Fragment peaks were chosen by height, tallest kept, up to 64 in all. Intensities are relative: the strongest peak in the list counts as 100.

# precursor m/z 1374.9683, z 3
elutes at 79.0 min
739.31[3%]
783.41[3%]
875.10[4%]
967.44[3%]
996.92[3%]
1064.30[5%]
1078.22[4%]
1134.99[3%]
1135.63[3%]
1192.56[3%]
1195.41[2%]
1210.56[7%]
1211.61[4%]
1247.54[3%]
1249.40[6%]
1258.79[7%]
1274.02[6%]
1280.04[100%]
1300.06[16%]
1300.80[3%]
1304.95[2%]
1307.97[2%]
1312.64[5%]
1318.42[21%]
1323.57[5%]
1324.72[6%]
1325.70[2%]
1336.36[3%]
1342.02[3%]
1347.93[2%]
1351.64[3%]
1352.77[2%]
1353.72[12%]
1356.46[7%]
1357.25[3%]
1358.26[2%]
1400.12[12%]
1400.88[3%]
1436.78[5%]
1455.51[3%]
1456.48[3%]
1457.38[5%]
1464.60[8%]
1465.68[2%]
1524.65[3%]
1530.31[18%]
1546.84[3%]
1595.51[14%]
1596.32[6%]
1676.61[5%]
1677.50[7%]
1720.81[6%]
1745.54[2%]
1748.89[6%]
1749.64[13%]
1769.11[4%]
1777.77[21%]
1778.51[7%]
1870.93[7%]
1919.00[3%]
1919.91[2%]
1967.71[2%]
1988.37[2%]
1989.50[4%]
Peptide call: VADPWGGSYMMESLTNDIYDEALKLINEVEEM(ox)GGMAK
Assignment confidence: 50%
Not ruled out: VADPWGGSYMMESLTNDIYDEALKLINEVEEMGGM(ox)AK (confidence 40%)
Positional isomers that this scan does not fully resolve.
Protein match: methylmalonyl-CoA mutase (CGI_10009501, K1QE55)
Position in protein: 408-444
Ion assignments (top candidate): 1280.04 b23^2+ or y34^3+ | 1777.77 y32^2+ | 1318.42 y35^3+ | 1530.31 y27^2+ | 1300.06 y23^2+ | 1595.51 y28^2+ | 1749.64 y31^2+ | 1400.12 y25^2+ | 1210.56 y11 | 1870.93 y33^2+ | 1677.50 y29^2+ | 1720.81 y30^2+ | 1748.89 y16 | 1324.72 b12 | 1436.78 y13 | 1457.38 b26^2+ | 1323.57 y12 | 1211.61 y11 iso1 | 875.10 y16^2+ | 967.44 y9 | 1524.65 b14 | 739.31 y7 | 1546.84 y14-H2O | 1195.41 b11 | 1325.70 b12 iso1

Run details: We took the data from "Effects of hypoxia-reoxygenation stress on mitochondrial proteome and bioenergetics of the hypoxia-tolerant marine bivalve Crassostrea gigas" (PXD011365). The specimen is from Magallana gigas. Proteins were digested with trypsin. Precursor fragmentation: CID. Fragment masses are of low resolution, good to about 0.5 m/z.